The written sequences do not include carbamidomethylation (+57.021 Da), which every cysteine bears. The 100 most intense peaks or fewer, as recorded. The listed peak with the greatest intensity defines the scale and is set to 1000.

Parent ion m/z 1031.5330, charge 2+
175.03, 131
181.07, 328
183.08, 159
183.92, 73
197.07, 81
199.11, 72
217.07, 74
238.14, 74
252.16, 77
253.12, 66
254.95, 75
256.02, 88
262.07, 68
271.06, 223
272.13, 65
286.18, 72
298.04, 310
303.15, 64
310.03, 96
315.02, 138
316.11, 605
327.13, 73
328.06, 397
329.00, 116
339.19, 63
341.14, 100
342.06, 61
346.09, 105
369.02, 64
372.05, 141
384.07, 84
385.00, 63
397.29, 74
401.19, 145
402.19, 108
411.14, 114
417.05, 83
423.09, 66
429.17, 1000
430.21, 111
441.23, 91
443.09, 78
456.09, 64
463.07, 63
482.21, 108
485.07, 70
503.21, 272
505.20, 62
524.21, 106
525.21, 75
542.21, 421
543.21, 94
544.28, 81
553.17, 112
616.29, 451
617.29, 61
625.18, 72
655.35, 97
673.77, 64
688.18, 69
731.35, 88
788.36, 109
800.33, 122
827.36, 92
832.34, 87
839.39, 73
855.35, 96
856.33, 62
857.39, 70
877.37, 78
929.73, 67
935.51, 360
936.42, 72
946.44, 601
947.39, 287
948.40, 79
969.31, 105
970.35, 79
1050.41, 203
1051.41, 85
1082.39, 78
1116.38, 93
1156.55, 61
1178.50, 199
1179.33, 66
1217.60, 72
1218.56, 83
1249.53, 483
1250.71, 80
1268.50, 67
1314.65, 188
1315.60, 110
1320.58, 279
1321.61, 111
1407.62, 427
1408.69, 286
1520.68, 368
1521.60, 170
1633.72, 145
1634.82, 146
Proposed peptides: {"[Carbamyl]-GTNLLLSAAQDFGDITVQR": "85%"}
Modified residues: carbamylation on the N-terminus
Precursor mass error: +1.1 ppm
Intensity explained: 56%
Cleavages seen: 16 of 18
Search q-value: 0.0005
Precursor neutral mass: 2061.051 Da
Order taken from the database: G1-N3
Annotated peaks: y1 = 175.03, y2 = 303.15, y3 = 402.19, y4 = 503.21, y5 = 616.29, y6 = 731.35, y7 = 788.36, y8 = 935.51, y9 = 1050.41, y10 = 1178.50, y11 = 1249.53, y11(2+) = 625.18, y12 = 1320.58, y13 = 1407.62, y14 = 1520.68, y15 = 1633.72, b3 = 316.11, b4 = 429.17, b5 = 542.21, b6 = 655.35, y2-NH3 = 286.18, y3-H2O = 384.07, b3-H2O = 298.04, b4-H2O = 411.14, b5-H2O = 524.21, b13-NH3 = 1314.65, a4 = 401.19, b4 isotope = 430.21, b5 isotope = 543.21, y5 isotope = 617.29, y8 isotope = 936.42, y9 isotope = 1051.41, y10 isotope = 1179.33, y11 isotope = 1250.71, b13-NH3 isotope = 1315.60, y12 isotope = 1321.61, y13 isotope = 1408.69, y14 isotope = 1521.60, y15 isotope = 1634.82

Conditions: The peptides come from proteins digested with trypsin. Which fragmentation method? HCD. MS2 resolution: low (0.5 m/z tolerance).